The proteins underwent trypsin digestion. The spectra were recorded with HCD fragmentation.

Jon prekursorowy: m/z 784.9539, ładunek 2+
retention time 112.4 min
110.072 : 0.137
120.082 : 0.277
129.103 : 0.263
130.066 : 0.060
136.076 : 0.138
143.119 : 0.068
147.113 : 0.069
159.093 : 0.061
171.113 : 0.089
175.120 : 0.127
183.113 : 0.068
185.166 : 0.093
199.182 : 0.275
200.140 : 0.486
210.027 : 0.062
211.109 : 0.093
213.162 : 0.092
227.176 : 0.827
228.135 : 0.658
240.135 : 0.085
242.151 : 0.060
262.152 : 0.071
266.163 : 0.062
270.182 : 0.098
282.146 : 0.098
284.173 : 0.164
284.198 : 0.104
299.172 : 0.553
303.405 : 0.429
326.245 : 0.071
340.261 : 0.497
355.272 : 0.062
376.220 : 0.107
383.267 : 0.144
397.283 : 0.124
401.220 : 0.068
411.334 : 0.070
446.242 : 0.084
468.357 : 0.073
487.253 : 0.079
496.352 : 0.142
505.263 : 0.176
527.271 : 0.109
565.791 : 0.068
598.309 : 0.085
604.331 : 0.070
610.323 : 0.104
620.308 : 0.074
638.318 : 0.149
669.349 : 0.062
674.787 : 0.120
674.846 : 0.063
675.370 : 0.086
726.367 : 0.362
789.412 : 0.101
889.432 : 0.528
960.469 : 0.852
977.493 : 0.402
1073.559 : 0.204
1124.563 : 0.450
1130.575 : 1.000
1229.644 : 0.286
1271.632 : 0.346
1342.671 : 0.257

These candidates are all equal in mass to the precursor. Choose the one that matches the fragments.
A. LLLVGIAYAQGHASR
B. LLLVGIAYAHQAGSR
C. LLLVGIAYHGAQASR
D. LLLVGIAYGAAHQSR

D fits best. Matched b and y fragment ions: 13 for A, 12 for B, 12 for C and 15 for D.

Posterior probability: 99%
Annotation: immonium H (110.072), immonium Y (136.076), internal-GI-CO (143.119), internal-GI (171.113), y1 (175.120), internal-LV-CO (185.166), a2 (199.182), internal-LV (213.162), b2 (227.176), internal-GIA (242.151), y2 (262.152), internal-LVG (270.182), internal-LLV (326.245), b3 (340.261), internal-LLVG (383.267), a5 (468.357), b5 (496.352), y4 (527.271), y11++ (565.791), y5 (598.309), y6 (669.349), y7 (726.367), y8 (889.432), y9 (960.469), y10 (1073.559), y11 (1130.575), y12 (1229.644)